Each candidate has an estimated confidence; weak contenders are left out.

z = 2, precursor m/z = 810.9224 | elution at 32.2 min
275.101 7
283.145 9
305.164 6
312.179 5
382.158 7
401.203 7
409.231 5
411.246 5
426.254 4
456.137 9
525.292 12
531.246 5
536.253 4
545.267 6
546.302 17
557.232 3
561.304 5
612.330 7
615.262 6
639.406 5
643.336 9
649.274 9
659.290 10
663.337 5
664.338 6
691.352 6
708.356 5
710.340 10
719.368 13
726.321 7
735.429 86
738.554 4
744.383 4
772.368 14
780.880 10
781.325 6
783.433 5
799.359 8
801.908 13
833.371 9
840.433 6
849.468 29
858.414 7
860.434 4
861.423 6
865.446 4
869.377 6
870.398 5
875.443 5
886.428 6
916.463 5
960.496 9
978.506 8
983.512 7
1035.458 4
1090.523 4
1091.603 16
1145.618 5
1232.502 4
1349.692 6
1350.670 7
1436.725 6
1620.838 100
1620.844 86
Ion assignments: 312.179 y2+ +HR, 411.246 y3+ +V, 525.292 y4+ +N, 735.429 y6+ +PL, 849.468 y7+ +N, 978.506 y8+ +E, 1091.603 y9+ +L, 546.302 y9++, 1349.692 y11+ +EE, 1436.725 y12+ +S, 401.203 b4+, 643.336 b6+ +EL, 772.368 b7+ +E, 886.428 b8+ +N, 960.496 y8-H2O+, 710.340 y12-NH3++, 869.377 b8-NH3+, 744.383 a7+, 801.908 p-H2O++, 1620.838 p+
Assignment: ALSEELENPLNVHR, 0.99
Modifications: none; Chemical formula: C69H113N21O24; Theoretical neutral mass: 1619.8267 Da; Explained intensity: 51%; Bonds covered: 10 of 13; Observed mass: 1619.830 Da; Order taken from the database: A1-L2, P9-L10, H13-R14

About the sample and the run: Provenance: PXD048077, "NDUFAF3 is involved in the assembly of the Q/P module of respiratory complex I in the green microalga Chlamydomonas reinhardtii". Biological source: Chlamydomonas reinhardtii. Sample details: material: purified mitochondria; extract: immunoprecipitation eluate. Protease for the digest: trypsin. Acquired on Q Exactive.